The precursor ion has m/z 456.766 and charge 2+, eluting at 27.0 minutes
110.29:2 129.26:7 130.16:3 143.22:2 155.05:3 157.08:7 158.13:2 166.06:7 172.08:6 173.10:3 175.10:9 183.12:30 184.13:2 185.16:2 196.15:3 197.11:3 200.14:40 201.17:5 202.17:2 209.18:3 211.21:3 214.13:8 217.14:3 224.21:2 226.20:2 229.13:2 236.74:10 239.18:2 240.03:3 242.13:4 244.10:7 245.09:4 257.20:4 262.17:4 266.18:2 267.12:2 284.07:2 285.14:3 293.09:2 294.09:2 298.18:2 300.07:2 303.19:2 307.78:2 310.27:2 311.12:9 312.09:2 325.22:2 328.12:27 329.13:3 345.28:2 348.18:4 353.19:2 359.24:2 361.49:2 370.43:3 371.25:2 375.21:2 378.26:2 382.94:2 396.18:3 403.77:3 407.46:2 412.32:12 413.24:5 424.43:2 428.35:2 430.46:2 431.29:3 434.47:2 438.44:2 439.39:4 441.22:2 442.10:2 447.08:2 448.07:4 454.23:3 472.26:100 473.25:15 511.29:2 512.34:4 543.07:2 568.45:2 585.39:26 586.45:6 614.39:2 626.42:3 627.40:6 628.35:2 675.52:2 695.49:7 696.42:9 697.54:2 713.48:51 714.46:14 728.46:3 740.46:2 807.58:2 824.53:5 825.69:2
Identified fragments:
- 157.08: y1-18
- 172.08: a2
- 175.10: y1
- 183.12: b2-17
- 200.14: b2
- 236.74: y4^2
- 244.10: y2-18
- 262.17: y2
- 311.12: b3-17
- 328.12: b3
- 375.21: y3
- 412.32: y7-18^2
- 441.22: b4
- 472.26: y4
- 473.25: y4 isotope
- 585.39: y5
- 586.45: y5 isotope
- 695.49: y6-18
- 696.42: y6-17
- 697.54: y6-17 isotope
- 713.48: y6
- 714.46: y6 isotope
Leading candidate: AQQIPISR
Est. probability: 0.99
PTMs: none; Molecular formula: C39H69N13O12; Monoisotopic mass: 911.5189 Da; Explained intensity: 65%; Bonds covered: 6 of 7; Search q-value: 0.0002; Residues the ladder does not order: A1-Q2

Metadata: Derived from Methylorubrum extorquens PA1. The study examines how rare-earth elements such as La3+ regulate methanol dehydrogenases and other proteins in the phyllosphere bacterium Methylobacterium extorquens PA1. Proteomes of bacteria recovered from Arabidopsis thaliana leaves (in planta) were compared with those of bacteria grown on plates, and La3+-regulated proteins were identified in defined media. The sample: strain: PA1; material: bacterial cells; setting: in planta (Arabidopsis thaliana phyllosphere). Cleavage enzyme: trypsin. These are HCD spectra acquired on Orbitrap Fusion. Fragment masses are of low resolution, good to about 0.5 m/z.